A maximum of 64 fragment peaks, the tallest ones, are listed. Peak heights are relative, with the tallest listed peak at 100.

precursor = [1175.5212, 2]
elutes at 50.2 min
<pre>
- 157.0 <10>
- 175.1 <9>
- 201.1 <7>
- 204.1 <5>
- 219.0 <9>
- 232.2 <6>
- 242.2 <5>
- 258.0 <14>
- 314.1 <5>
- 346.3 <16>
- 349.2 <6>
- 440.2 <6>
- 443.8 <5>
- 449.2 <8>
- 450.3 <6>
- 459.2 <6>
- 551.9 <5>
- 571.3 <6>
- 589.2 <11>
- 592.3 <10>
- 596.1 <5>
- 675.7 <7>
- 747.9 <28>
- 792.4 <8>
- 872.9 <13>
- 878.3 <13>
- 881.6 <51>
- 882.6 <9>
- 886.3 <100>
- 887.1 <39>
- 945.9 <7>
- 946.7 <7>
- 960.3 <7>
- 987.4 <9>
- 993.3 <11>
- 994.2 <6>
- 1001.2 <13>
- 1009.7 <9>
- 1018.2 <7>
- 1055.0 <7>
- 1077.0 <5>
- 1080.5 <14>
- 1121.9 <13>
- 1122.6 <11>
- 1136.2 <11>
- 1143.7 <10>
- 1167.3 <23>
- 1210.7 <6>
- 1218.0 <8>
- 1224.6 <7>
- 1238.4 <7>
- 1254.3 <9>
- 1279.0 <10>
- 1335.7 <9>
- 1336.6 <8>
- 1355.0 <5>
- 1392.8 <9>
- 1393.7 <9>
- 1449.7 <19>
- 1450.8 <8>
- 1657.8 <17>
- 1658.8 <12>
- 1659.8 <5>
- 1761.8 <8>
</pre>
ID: MSLQEPSQGGPASSSNSLDMNGR (99%)
Modifications: none; Molecular formula: C92H152N30O38S2; Bond coverage: 14 of 22; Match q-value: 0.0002; From protein: Calcium/calmodulin-dependent protein kinase kinase 2 (Camkk2, Q8C078); Order taken from the database: M1-S2, L3-Q4, P6-Q8, A12-S13, S15-N16, S17-L18, D19-M20
Fragment ions:
175.1 → y1
232.2 → y2
346.3 → y3
592.3 → y5
792.4 → y7
993.3 → y9
1080.5 → y10
1238.4 → y12
1335.7 → y13
1392.8 → y14
1449.7 → y15
1761.8 → y18
881.6 → y18^2+
945.9 → y19^2+
219.0 → b2
589.2 → b5
157.0 → y1-H2O
459.2 → y4-H2O
1001.2 → y20-H2O^2+
201.1 → b2-H2O
314.1 → b3-H2O
571.3 → b5-H2O
987.4 → a10
994.2 → y9 iso1
1336.6 → y13 iso1
1393.7 → y14 iso1
1450.8 → y15 iso1

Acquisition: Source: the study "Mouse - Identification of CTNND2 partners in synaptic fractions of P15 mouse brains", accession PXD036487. This sample is of Mus musculus origin. Sample details: strain: Swiss; material: brain synaptic membrane fraction; time: postnatal day 15. The sample was digested using trypsin. Fragment spectra were generated by HCD and measured on Orbitrap Fusion. Expect fragment mass errors of up to 0.5 m/z.